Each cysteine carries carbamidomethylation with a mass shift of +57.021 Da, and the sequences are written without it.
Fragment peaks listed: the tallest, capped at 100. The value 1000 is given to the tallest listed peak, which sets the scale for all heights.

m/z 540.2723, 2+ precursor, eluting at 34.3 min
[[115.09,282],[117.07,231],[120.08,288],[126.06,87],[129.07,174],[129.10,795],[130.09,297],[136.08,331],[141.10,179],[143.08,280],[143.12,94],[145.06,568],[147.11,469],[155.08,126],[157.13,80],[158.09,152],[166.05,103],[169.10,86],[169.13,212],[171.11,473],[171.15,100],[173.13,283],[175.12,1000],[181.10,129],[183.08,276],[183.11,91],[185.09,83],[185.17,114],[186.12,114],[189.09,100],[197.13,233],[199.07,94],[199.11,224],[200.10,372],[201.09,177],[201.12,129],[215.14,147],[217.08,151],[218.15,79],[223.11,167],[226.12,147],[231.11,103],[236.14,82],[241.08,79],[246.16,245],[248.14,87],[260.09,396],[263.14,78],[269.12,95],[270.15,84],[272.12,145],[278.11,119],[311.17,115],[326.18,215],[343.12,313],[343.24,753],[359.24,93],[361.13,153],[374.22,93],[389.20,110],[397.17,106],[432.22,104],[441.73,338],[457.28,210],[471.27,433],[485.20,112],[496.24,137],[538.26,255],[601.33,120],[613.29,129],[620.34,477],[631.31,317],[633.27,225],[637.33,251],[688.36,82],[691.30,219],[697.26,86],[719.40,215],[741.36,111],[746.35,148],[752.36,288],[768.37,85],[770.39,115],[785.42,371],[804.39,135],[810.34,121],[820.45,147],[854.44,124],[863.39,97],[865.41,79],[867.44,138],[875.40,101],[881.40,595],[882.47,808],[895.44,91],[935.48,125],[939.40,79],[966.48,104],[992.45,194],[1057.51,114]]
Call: SGDTVYNPVK
Match confidence: very strong, 99%
Other contenders: none
Modified residues: none | Calculated mass: 1078.5295 Da | Error: +0.5 ppm | Intensity explained: 27% | Cleavages seen: 7 of 9 | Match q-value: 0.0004 | Precursor neutral mass: 1078.530 Da | Termini: one end was not made by the enzyme
Peak assignments: 147.11 = y1; 343.24 = y3; 457.28 = y4; 620.34 = y5; 719.40 = y6; 820.45 = y7; 935.48 = y8; 145.06 = b2; 260.09 = b3; 361.13 = b4; 129.10 = y1-H2O; 130.09 = y1-NH3; 343.12 = b4-H2O; 117.07 = a2; 311.17 = int NPV; 136.08 = imm(Y)

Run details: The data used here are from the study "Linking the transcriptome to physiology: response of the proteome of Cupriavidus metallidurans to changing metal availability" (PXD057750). Material from Cupriavidus metallidurans CH34 was analysed. Sample conditions: medium: Tris-buffered mineral salt medium with sodium gluconate. Cleavage enzyme: trypsin. Recorded with HCD fragmentation (instrument: Orbitrap Exploris 480).